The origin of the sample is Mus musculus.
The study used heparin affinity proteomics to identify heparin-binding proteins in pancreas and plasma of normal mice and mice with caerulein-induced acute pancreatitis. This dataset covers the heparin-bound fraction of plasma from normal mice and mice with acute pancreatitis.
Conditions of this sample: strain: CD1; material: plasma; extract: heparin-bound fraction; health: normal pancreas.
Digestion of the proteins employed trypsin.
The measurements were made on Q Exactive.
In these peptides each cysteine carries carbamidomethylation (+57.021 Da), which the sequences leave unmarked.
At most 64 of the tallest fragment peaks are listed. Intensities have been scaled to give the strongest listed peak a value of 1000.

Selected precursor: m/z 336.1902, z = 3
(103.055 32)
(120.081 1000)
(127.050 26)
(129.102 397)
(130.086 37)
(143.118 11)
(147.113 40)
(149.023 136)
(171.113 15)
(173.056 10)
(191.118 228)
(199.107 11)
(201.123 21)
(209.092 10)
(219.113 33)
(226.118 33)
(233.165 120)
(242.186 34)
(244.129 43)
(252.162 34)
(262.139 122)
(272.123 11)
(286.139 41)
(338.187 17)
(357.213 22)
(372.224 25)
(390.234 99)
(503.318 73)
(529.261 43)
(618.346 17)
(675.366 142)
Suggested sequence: AFIGDIKDK (very high)
Modified residues: none
Elemental formula: C46H75N11O14
Precursor error: -0.7 ppm
Share of listed intensity explained: 85%
Bonds covered: 7 of 8
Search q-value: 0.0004
Species: Mus musculus
Order not fixed by the main ion series: A1-F2
Identified fragments: y1 = 147.113, y2 = 262.139, y3 = 390.234, y4 = 503.318, y4²⁺ = 252.162, y5 = 618.346, y6 = 675.366, y6²⁺ = 338.187, b2 = 219.113, y1-H2O = 129.102, y1-NH3 = 130.086, y2-H2O = 244.129, y3-H2O = 372.224, a2 = 191.118, int IG-CO = 143.118, int IG = 171.113, int GD = 173.056, int IK = 242.186, int IGD = 286.139, int DIK = 357.213, imm(F) = 120.081